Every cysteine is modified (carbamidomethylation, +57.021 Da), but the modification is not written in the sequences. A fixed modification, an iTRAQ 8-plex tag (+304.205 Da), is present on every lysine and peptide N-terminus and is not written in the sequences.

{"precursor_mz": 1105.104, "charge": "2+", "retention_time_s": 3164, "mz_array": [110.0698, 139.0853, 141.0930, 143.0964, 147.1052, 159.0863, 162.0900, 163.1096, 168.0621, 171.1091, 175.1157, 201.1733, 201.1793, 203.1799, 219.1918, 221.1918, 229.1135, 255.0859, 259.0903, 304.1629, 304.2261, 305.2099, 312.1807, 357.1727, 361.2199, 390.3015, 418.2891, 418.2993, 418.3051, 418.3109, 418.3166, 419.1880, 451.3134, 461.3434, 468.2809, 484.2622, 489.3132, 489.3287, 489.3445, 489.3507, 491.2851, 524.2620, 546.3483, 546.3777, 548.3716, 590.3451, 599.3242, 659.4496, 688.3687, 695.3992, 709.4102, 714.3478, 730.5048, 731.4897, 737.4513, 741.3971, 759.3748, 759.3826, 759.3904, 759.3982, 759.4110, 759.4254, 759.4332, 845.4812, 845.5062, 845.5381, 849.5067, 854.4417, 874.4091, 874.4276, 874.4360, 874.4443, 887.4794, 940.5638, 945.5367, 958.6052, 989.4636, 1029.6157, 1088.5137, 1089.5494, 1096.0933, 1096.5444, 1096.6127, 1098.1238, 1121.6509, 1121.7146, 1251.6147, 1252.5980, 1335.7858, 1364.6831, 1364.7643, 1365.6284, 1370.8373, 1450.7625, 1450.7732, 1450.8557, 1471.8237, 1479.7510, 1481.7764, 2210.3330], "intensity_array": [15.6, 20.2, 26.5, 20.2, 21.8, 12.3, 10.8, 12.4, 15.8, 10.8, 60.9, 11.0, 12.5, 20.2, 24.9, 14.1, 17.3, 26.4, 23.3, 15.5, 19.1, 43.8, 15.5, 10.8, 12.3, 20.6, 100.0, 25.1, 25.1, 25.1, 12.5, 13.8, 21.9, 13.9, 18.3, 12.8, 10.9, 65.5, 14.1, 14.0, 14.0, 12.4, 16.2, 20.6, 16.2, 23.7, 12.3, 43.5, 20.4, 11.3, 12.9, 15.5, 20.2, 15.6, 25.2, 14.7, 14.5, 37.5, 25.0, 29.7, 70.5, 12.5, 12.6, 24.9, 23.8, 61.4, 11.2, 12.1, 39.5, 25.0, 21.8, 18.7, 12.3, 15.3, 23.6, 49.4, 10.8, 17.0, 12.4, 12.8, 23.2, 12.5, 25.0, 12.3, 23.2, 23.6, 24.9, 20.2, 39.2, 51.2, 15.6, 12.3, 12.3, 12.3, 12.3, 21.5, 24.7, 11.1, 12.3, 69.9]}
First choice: LAGLADLYVN[+0.9840]DAFGTAHR
Confidence: confident, 99%
Bonds covered: 12 of 17; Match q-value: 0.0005; Residues whose order the peaks leave open: A5-D6, V9-N10, A12-G14, T15-A16
Annotated peaks: {"immonium H": 110.0698, "y1": 175.1157, "y2": 312.1807, "a1": 390.3015, "b1": 418.2993, "a2": 461.3434, "y4": 484.2622, "b2": 489.3287, "y5-NH3": 524.2620, "b3": 546.3483, "b4": 659.4496, "y7": 759.3904, "b6": 845.5062, "y8": 874.4091, "b7-H2O": 940.5638, "b7": 958.6052, "y10": 1088.5137, "precursor-H2O^2+": 1096.0933, "b8": 1121.6509, "y12": 1364.6831, "b11": 1450.7732}

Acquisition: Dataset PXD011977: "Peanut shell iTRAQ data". The biological source of the sample is Arachis hypogaea. The sample: run type: fraction series; material: shell; extract: high-pH reversed-phase peptide fraction; itraq channels: mixed treatment conditions. The proteins had been digested by trypsin. Source instrument: TripleTOF 5600.